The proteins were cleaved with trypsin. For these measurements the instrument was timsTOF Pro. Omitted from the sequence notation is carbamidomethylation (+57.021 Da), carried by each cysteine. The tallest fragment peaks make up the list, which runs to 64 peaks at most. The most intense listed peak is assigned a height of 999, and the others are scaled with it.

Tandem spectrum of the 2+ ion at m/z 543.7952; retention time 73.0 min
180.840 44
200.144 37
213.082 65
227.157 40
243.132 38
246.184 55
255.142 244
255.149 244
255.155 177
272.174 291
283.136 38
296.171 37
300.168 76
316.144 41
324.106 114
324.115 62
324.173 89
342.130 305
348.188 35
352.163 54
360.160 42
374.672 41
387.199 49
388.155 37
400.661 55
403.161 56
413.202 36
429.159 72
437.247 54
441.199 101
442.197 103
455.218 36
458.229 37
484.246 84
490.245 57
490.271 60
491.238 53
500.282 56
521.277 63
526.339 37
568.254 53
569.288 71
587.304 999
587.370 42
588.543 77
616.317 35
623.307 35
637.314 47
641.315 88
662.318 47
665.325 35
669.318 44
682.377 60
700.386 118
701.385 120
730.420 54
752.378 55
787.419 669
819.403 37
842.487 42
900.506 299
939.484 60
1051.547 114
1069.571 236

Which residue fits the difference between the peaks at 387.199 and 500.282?
Between the peaks lies a gap of 113.083, matching leucine or isoleucine (L/I), for which the residue mass is 113.084.

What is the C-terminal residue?
Lysine [K].

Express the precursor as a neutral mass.
Subtract 1.00728 from the m/z and multiply the result by 2: 1085.576 Da.

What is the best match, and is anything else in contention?
1) WLSLPDEVK: confident, 99%

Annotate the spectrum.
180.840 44 ?
200.144 37 ?
213.082 65 ?
227.157 40 ?
243.132 38 ?
246.184 55 y(2)
255.142 244 ?
255.149 244 ?
255.155 177 ?
272.174 291 a(2)
283.136 38 ?
296.171 37 ?
300.168 76 b(2)
316.144 41 ?
324.106 114 ?
324.115 62 ?
324.173 89 ?
342.130 305 int. PDE
348.188 35 ?
352.163 54 ?
360.160 42 ?
374.672 41 ?
387.199 49 b(3)
388.155 37 ?
400.661 55 ?
403.161 56 ?
413.202 36 int. SLPD
429.159 72 ?
437.247 54 ?
441.199 101 int. PDEV
442.197 103 ?
455.218 36 ?
458.229 37 ?
484.246 84 ?
490.245 57 y(4)
490.271 60 ?
491.238 53 ?
500.282 56 b(4)
521.277 63 ?
526.339 37 ?
568.254 53 ?
569.288 71 y(5)-H2O
587.304 999 y(5)
587.370 42 ?
588.543 77 ?
616.317 35 ?
623.307 35 ?
637.314 47 ?
641.315 88 ?
662.318 47 ?
665.325 35 ?
669.318 44 ?
682.377 60 y(6)-H2O
700.386 118 y(6)
701.385 120 ?
730.420 54 ?
752.378 55 ?
787.419 669 y(7)
819.403 37 ?
842.487 42 ?
900.506 299 y(8)
939.484 60 ?
1051.547 114 ?
1069.571 236 ?

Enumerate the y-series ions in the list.
y2, y4, y5, y6, y7 and y8.